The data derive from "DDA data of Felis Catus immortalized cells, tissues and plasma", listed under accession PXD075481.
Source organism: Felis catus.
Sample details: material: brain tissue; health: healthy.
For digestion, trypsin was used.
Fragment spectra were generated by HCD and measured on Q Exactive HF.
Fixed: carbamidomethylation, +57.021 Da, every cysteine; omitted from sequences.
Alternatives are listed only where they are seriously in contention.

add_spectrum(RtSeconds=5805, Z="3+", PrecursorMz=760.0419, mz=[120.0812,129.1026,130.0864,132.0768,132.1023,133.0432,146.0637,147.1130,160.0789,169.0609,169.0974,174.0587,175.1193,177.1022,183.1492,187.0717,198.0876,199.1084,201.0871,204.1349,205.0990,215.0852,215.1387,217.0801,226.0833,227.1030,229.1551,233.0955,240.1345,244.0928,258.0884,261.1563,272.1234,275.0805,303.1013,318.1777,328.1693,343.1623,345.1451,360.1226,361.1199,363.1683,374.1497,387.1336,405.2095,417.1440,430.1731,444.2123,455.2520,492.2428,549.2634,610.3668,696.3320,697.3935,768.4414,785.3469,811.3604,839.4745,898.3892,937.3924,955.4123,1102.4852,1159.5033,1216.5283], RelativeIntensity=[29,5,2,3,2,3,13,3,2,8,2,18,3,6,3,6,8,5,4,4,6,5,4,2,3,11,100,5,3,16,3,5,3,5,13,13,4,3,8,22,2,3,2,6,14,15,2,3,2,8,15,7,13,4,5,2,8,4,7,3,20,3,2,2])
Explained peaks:
175.1193: y1 +R
610.3668: y5
697.3935: y6 +S
768.4414: y7 +A
839.4745: y8 +A
201.0871: b2 +AE
272.1234: b3 +A
343.1623: b4 +A
785.3469: b9
Ranking:
1. AEAAGDAQAPAASEGAAAASPPQLR (confidence 0.90)
Formula: C94H152N30O36; Cleavages seen: 9 of 24; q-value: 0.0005; Source protein: Enoyl reductase (ER) domain-containing protein (VAT1, A0ABI7WPM1); Protein positions: 111-135; Observed mass: 2277.104 Da